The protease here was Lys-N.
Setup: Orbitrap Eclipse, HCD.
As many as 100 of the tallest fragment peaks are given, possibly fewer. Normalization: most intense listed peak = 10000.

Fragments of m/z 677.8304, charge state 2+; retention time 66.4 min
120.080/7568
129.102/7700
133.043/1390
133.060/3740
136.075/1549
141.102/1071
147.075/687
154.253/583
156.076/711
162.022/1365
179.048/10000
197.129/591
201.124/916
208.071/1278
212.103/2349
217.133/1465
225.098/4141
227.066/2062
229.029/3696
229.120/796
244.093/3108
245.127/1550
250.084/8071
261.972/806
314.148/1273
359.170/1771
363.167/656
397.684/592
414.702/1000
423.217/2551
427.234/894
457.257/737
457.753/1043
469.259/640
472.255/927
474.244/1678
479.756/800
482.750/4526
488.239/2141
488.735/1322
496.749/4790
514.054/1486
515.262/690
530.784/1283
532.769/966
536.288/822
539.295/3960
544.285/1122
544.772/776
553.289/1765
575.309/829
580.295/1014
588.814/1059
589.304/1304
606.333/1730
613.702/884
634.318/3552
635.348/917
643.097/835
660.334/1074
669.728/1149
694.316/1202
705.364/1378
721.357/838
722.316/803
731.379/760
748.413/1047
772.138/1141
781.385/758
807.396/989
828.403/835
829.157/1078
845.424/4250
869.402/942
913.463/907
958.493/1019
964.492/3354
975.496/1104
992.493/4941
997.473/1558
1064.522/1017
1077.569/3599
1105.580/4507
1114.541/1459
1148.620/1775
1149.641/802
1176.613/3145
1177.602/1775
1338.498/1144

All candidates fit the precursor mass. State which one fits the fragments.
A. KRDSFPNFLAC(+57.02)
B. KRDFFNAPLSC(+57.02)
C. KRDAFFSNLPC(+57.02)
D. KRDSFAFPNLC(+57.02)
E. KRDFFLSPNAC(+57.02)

(A)
The matched b and y ions number 13 for A, 3 for B, 3 for C, 5 for D and 6 for E.

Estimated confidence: near certain, 99%
Explained peaks:
- 179.048: y1
- 250.084: y2
- 363.167: y3
- 634.318: b5
- 731.379: b6
- 845.424: b7
- 423.217: b7 2+
- 992.493: b8
- 496.749: b8 2+
- 1105.580: b9
- 553.289: b9 2+
- 1176.613: b10
- 588.814: b10 2+
- 469.259: b4-H2O
- 828.403: b7-NH3
- 414.702: b7-NH3 2+
- 488.239: b8-NH3 2+
- 544.285: b9-H2O 2+
- 544.772: b9-NH3 2+
- 580.295: b10-NH3 2+
- 606.333: a5
- 964.492: a8
- 1148.620: a10
- 359.170: internal FPN
- 472.255: internal PNFL
- 120.080: imm F
- 133.043: imm C(cam)